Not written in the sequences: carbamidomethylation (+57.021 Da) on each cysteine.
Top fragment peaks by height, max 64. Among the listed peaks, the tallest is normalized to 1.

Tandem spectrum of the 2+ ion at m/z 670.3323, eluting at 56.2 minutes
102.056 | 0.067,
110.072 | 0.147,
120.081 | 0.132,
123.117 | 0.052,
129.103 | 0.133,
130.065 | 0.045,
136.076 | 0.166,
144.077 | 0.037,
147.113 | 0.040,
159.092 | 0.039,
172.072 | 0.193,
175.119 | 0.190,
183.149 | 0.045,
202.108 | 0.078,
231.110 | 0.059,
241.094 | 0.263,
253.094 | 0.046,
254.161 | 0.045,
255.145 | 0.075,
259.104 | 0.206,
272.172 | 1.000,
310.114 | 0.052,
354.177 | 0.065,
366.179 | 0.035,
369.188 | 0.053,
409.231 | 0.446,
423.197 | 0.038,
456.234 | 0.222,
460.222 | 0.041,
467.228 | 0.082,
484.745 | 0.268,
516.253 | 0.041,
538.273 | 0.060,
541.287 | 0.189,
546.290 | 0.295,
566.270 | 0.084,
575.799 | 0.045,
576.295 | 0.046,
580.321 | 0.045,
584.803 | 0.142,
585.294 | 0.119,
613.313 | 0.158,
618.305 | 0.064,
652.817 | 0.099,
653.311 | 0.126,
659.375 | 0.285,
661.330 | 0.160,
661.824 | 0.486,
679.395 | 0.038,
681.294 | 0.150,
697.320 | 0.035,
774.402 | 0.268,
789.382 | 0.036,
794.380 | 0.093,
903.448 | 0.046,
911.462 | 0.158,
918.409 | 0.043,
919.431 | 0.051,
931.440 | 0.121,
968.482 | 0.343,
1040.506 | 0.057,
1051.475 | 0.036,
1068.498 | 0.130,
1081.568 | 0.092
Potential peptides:
1. NGSLGHDIHHPR (confidence 99%)
PTMs: none | Error: -3.0 ppm | Explained intensity: 80% | Bonds covered: 11 of 11 | Order not shown by the fragments: none
Peaks accounted for: 110.072 = immonium H, 144.077 = a2, 172.072 = b2, 175.119 = y1, 231.110 = a3, 241.094 = b3-18, 253.094 = int. HD, 254.161 = y2-18, 255.145 = y2-17, 259.104 = b3, 272.172 = y2, 310.114 = int. GHD, 354.177 = b4-18, 366.179 = int. HDI, 409.231 = y3, 423.197 = int. LGHD, 456.234 = y7^2+, 484.745 = y8^2+, 538.273 = a6, 541.287 = y9^2+, 546.290 = y4, 566.270 = b6, 575.799 = y10-18^2+, 576.295 = y10-17^2+, 584.803 = y10^2+, 613.313 = y11^2+, 659.375 = y5, 661.330 = precursor-18^2+, 661.824 = precursor-17^2+, 681.294 = b7, 774.402 = y6, 794.380 = b8, 903.448 = a9, 911.462 = y7, 931.440 = b9, 968.482 = y8, 1040.506 = a10, 1051.475 = b10-17, 1068.498 = b10, 1081.568 = y9

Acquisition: The sample was digested using trypsin. Which instrument and fragmentation? Q Exactive HF-X and HCD.